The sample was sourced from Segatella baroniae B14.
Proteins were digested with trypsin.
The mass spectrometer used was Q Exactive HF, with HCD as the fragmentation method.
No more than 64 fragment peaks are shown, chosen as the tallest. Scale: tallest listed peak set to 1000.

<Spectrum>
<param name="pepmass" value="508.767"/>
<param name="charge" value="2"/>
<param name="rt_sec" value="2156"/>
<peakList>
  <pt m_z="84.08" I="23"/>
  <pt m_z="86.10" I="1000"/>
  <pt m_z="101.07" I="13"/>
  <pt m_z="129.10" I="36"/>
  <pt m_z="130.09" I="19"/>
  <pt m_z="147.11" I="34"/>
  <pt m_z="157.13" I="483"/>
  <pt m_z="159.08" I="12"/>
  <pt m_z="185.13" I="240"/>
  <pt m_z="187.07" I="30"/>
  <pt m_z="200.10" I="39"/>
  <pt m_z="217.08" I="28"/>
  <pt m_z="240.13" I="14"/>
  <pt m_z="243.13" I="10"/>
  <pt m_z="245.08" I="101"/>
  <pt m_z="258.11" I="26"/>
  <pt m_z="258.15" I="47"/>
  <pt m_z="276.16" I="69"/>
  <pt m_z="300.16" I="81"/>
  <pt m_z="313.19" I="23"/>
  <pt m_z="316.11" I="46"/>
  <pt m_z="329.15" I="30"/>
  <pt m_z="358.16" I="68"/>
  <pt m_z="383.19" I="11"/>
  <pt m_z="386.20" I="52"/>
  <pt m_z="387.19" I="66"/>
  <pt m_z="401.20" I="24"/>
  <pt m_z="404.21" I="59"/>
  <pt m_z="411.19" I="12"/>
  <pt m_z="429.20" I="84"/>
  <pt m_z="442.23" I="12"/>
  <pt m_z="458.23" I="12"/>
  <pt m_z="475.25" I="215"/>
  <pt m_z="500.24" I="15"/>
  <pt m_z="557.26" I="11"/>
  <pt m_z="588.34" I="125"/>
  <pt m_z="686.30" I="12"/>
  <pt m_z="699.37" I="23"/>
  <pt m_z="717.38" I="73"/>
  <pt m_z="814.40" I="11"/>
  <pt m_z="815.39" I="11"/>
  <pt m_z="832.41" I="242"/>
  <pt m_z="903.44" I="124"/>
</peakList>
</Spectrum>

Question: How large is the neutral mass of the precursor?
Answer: Result 1015.519 Da; calc: (m/z − 1.00728) × 2.

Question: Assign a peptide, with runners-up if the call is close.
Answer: LADEIAQEK (0.99)

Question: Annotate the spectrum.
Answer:
ion	m/z
imm. K-NH3	84.08
imm. L/I	86.10
imm. Q	101.07
y1-H2O	129.10
y1-NH3	130.09
y1	147.11
a2	157.13
internal-AD-CO	159.08
b2	185.13
internal-AD	187.07
internal-AQ	200.10
internal-DE-CO	217.08
internal-EI	243.13
internal-DE	245.08
internal-QE	258.11
y2-H2O	258.15
y2	276.16
b3	300.16
internal-IAQ	313.19
internal-ADE	316.11
internal-AQE	329.15
internal-DEI	358.16
y3-H2O	386.20
y3-NH3	387.19
a4	401.20
y3	404.21
b4-H2O	411.19
b4	429.20
internal-EIAQ	442.23
y4-NH3	458.23
y4	475.25
y5	588.34
y6-H2O	699.37
y6	717.38
y7-H2O	814.40
y7	832.41
y8	903.44